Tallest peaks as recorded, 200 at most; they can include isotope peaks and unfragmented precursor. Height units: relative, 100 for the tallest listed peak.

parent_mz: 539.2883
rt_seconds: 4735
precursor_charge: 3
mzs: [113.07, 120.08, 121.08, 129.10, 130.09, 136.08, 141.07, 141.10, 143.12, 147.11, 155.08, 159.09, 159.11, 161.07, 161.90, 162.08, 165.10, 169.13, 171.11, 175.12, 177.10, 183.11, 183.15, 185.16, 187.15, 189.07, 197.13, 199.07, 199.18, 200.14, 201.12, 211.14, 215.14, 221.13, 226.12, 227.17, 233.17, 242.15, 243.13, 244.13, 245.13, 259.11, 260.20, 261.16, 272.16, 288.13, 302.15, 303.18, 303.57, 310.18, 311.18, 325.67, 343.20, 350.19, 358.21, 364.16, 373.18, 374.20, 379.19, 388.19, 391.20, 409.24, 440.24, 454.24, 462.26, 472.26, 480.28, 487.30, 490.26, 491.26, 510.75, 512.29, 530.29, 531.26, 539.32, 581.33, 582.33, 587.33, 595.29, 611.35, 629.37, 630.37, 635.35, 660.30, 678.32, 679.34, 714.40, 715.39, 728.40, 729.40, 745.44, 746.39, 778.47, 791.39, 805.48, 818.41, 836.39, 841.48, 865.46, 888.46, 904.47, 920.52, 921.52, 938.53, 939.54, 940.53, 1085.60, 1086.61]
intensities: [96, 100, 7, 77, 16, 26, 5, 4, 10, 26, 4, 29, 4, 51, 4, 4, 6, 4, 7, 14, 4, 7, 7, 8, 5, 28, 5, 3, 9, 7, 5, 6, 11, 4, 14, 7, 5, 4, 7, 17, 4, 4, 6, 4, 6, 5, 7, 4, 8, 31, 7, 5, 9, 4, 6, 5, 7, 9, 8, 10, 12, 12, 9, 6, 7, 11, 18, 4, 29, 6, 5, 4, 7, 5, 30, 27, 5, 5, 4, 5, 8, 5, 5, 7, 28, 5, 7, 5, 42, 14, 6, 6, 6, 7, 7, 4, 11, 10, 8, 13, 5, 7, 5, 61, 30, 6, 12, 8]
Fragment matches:
- imm F, 120.08
- y1-H2O, 129.10
- y8, 938.53
- a2, 161.07
- y6, 728.40
- y2, 310.18
- y8 13C, 939.54
- internal VDKF, 490.26
- b6, 678.32
- b2, 189.07
- y5, 581.33
- imm Y, 136.08
- y1, 147.11
- y4, 480.28
- internal DK, 244.13
- y1-NH3, 130.09
- y6 13C, 729.40
- b8, 888.46
- y3, 409.24
- internal DKF, 391.20
- y9, 1085.60
- y7, 841.48
- internal AV-CO, 143.12
- b7^2+, 388.19
- internal VDK, 343.20
- b7-H2O^2+, 379.19
- y9 13C, 1086.61
- y8-H2O, 920.52
- y12^2+, 714.40
- y2 13C, 311.18
- internal PLFTA, 530.29
- imm F 13C, 121.08
- internal AV, 171.11
- internal PL-CO, 183.15
- internal PL, 211.14
- internal TAV, 272.16
- internal VDKF 13C, 491.26
- internal FPL, 358.21
- b5, 531.26
- internal LF-CO, 233.17
- y5 13C, 582.33
- b3, 288.13
- internal DK 13C, 245.13
- a2 13C, 162.08
- internal LF, 261.16
Sequences that fit:
1. GMVDKFPLFTAVYK [near certain, 99%]
PTMs: none; Formula: C78H118N16O19S; Calculated monoisotopic mass: 1614.8480 Da; Mass error: -3.0 ppm; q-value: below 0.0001; Protein: Glycerol-3-phosphate dehydrogenase [NAD(+)], cytoplasmic (GPD1, Q5EA88); Position in protein: 314-327; Measured neutral mass: 1614.843 Da; Order taken from the database: G1-M2, D4-K5

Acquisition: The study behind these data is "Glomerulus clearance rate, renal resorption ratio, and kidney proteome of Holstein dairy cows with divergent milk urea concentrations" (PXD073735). The biological source of the sample is Bos taurus. The sample: strain: German Holstein; material: kidney cortex and medulla; medium: total mixed ration, 15% crude protein. The protease used was trypsin. The instrument was Q Exactive HF.